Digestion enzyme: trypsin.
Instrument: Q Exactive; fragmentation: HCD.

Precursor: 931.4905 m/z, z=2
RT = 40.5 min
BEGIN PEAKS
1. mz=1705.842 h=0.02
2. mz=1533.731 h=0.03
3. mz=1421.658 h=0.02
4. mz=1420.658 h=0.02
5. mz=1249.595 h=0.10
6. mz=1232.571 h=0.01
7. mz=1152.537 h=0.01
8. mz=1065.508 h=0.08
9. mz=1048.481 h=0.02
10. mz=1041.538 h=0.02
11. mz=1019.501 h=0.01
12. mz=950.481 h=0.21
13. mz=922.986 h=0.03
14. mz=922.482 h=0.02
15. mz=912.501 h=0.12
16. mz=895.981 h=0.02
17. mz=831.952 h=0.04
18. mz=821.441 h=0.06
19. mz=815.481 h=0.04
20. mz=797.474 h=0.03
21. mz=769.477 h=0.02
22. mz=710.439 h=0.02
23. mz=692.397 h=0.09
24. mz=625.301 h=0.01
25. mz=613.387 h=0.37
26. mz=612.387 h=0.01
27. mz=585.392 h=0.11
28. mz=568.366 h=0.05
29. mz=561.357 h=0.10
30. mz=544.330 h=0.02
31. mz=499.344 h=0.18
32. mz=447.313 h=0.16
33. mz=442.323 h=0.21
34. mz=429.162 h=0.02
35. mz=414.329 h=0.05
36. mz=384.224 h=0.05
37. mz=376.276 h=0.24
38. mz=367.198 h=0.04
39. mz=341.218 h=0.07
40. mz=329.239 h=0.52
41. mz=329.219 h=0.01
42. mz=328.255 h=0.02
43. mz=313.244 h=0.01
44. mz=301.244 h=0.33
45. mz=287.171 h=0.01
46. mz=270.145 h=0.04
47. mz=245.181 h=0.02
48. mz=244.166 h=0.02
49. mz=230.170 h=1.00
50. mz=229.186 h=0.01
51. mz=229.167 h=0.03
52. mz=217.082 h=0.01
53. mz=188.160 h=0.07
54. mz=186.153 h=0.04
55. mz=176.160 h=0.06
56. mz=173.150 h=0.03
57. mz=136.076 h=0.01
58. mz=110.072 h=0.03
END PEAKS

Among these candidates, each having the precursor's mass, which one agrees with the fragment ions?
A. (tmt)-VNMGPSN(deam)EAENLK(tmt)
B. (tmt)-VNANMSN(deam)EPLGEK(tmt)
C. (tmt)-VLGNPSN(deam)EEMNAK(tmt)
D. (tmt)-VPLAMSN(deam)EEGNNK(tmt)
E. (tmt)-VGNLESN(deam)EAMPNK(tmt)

Result: C, (tmt)-VLGNPSN(deam)EEMNAK(tmt). b and y ions matched to peaks: 3 for A, 3 for B, 20 for C, 3 for D and 6 for E.

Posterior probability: 99%
Ions assigned:
y1+ 376.276
y2+ 447.313
y3+ 561.357
y4+ 692.397
y5+ 821.441
y6+ 950.481
y7+ 1065.508
y8+ 1152.537
y9+ 1249.595
y9++ 625.301
y11+ 1420.658
y12+ 1533.731
b1+ 329.239
b2+ 442.323
b3+ 499.344
b4+ 613.387
b5+ 710.439
b6+ 797.474
b7+ 912.501
b8+ 1041.538
y3-NH3+ 544.330
y7-NH3+ 1048.481
y9-NH3+ 1232.571
a1+ 301.244
a2+ 414.329
a4+ 585.392
a6+ 769.477
precursor-H2O++ 922.482
precursor-NH3++ 922.986
int PSN(deam)E 429.162
whole tag 230.170
y11+ 13C 1421.658